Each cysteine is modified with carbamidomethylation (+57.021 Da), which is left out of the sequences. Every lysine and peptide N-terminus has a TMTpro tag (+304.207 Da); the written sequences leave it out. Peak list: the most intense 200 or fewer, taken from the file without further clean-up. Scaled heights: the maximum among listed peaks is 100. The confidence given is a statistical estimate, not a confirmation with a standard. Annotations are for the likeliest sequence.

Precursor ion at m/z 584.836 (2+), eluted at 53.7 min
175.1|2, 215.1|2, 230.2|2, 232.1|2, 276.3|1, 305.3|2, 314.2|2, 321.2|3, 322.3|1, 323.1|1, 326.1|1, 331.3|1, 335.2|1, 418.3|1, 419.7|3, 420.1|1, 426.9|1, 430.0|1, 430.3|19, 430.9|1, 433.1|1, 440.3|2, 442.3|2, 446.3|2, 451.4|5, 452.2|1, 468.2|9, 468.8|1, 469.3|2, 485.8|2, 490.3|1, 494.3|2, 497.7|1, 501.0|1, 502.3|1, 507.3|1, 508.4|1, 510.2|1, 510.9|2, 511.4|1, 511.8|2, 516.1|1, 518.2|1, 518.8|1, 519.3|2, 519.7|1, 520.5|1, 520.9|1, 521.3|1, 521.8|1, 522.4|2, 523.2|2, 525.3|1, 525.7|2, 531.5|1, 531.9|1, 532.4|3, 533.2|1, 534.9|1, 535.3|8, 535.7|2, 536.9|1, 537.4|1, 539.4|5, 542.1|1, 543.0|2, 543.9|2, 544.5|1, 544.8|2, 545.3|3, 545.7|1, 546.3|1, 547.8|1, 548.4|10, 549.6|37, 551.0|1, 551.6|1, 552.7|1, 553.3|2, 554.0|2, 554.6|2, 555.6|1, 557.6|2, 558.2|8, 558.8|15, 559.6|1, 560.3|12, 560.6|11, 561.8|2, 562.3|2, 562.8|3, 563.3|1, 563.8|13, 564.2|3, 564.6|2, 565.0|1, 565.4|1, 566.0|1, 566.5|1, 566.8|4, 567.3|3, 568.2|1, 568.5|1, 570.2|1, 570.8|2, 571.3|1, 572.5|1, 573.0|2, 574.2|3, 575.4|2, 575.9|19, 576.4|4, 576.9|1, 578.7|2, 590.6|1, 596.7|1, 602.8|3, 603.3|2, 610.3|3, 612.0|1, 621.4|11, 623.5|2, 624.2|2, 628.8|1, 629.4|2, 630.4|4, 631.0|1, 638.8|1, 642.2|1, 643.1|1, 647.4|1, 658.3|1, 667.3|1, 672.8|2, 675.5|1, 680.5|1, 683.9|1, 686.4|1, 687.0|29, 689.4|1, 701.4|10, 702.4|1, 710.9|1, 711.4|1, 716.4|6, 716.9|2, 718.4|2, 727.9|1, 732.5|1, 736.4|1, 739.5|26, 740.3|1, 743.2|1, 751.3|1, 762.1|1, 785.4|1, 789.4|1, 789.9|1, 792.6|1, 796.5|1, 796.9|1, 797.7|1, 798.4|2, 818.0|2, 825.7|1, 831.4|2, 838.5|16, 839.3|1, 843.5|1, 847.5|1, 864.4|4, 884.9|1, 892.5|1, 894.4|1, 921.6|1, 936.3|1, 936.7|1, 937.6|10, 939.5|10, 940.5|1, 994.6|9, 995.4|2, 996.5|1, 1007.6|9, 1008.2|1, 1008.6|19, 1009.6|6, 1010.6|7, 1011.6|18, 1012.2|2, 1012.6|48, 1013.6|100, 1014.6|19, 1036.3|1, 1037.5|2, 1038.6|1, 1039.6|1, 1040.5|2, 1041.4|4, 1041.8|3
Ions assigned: y4 430.3 | y6 +AE 630.4 | y7 +A 701.4 | b1 +Y 468.2 | b2 +A 539.4 | b3 +A 610.3 | b4 +E 739.5 | b5 +V 838.5 | b6 +V 937.6 | b7 +G 994.6 | y3-NH3 314.2 | a1 440.3 | precursor-H2O^2 575.9 | y7 13C 702.4 | b4 13C 740.3 | b5 13C 839.3 | b7 13C 995.4
Candidates: {"YAAEVVGR": "firm"}
Molecular formula: C46[13C]7H86N12[15N]2O15
Matched intensity: 18%
Cleavages seen: 7 of 7
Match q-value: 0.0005
Protein's organism: Streptomyces formicae
Order not shown by the fragments: none

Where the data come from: Material from Streptomyces formicae was analysed. Recorded for this sample: material: whole-cell biomass; medium: SFM agar; time: 5 days growth. Cleavage enzyme: trypsin. Acquired on Orbitrap Eclipse with CID. Fragments were measured at unit resolution, so match them within 0.5 m/z.